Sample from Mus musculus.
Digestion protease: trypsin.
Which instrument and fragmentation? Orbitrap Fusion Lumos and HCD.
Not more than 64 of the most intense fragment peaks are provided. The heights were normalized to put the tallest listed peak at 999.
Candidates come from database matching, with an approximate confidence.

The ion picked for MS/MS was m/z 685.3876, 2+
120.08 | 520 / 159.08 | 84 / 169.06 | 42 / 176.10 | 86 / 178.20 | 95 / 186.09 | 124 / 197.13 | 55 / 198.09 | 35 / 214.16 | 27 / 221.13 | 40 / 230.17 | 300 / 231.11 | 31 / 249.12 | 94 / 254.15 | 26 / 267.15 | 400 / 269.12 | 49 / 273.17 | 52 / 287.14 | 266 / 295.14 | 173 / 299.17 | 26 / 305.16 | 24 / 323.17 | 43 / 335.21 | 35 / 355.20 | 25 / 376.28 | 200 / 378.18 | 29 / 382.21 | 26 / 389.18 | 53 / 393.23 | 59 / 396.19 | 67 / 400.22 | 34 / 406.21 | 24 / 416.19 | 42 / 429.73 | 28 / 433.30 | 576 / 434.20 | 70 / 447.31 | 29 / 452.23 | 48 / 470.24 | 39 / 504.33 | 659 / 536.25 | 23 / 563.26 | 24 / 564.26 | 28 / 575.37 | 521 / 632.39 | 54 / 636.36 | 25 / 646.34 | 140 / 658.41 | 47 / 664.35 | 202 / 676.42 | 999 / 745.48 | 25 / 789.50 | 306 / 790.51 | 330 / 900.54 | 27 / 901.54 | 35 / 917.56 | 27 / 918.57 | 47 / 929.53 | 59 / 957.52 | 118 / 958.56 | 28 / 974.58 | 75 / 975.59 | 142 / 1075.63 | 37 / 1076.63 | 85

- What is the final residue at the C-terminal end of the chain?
  The residue is lysine (K).

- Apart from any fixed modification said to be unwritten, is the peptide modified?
  Yes. Present: a TMT 6/10/11-plex tag on K11.

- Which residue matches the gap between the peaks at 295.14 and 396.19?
  The residue mass of threonine (T) is 101.05, which matches the gap of 101.05.

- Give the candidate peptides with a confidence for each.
  FFTGQITAAGK[TMT6plex]
Confidence: near certain, 99%

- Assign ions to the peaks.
  * 676.42 = y5+
* 504.33 = y3+
* 433.30 = y2+
* 575.37 = y4+
* 120.08 = imm. F
* 267.15 = a2+
* 789.50 = y6+
* 230.17 = tag ion
* 287.14 = internal TGQ
* 376.28 = y1+
* 295.14 = b2+
* 186.09 = internal GQ
* 249.12 = internal FT
* 159.08 = internal TG
* 974.58 = y8+
* 434.20 = internal FTGQ
* 396.19 = b3+
* 269.12 = internal TGQ-H2O
* 658.41 = y5-H2O+
* 221.13 = internal FT-CO
* 1075.63 = y9+
* 400.22 = internal TGQI
* 231.11 = internal FT-H2O
* 378.18 = b3-H2O+
* 917.56 = y7+
* 900.54 = y7-NH3+
* 299.17 = internal GQI
* 563.26 = b5-H2O+